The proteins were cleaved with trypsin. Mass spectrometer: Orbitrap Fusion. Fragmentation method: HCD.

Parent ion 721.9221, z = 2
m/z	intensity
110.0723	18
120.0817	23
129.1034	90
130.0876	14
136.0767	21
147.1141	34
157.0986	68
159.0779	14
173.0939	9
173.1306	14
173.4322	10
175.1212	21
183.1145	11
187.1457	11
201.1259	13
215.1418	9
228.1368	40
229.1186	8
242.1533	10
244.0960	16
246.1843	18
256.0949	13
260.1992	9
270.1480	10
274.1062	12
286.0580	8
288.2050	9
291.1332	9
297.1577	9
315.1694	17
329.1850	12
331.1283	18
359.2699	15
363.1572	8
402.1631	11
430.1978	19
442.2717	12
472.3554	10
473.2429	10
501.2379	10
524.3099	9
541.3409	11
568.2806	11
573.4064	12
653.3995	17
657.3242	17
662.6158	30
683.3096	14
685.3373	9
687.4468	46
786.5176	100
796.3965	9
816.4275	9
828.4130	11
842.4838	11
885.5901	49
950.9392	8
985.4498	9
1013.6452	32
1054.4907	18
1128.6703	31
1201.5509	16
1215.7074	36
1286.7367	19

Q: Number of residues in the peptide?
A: 14 residues.

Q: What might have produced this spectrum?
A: GVASDQVVNTLLVK [99%]

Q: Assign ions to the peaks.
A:
129.1034,a2
130.0876,y1-NH3
147.1141,y1
157.0986,b2
159.0779,internal AS
187.1457,internal TL-CO
215.1418,internal TL
228.1368,b3
244.0960,internal DQ
246.1843,y2
256.0949,internal ASD-H2O
274.1062,internal ASD
297.1577,b4-H2O
315.1694,b4
329.1850,internal NTL
331.1283,internal SDQ
359.2699,y3
402.1631,internal ASDQ
430.1978,b5
442.2717,internal NTLL
472.3554,y4
573.4064,y5
657.3242,b7
687.4468,y6
786.5176,y7
885.5901,y8
1013.6452,y9
1128.6703,y10
1215.7074,y11
1286.7367,y12

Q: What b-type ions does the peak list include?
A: b2, b3, b4, b5 and b7.

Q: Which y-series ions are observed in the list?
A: y1, y2, y3, y4, y5, y6, y7, y8, y9, y10, y11 and y12.

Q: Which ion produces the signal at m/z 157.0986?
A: m/z 157.0986 is labelled b2, which refers to the first 2 residues (GV), charge 1+.

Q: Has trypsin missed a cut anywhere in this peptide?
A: No, none.